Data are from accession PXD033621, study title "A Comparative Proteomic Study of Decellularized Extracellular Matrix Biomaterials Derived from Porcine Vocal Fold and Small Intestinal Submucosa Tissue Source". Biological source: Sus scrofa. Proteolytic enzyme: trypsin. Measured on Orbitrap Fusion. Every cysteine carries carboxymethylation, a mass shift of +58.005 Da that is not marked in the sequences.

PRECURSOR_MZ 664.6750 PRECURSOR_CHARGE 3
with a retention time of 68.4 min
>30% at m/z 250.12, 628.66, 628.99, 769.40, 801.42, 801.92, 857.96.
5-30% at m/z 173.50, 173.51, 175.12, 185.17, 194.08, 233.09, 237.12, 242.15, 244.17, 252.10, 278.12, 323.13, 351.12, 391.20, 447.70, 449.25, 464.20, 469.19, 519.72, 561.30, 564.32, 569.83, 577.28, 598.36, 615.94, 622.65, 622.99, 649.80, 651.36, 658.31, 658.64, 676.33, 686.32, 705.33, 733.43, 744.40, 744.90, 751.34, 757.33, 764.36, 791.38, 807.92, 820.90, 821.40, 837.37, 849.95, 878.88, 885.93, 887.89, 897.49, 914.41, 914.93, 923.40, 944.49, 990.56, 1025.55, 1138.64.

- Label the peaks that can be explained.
  175.12	y1 +R
769.40	y7
897.49	y8 +K
449.25	y8(2+)
1025.55	y9 +Q
1138.64	y10 +L
569.83	y10(2+)
651.36	y11(2+) +Y
744.40	y12(2+) +W
801.42	y13(2+) +N
857.96	y14(2+) +L
278.12	b2 +NY
391.20	b3 +L
837.37	b6-NH3
250.12	a2
464.20	int. NWY
577.28	int. YLNW
744.90	y12(2+) 13C
801.92	y13(2+) 13C

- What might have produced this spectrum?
  NYLNWYLQKPGQSPQR
How sure: confident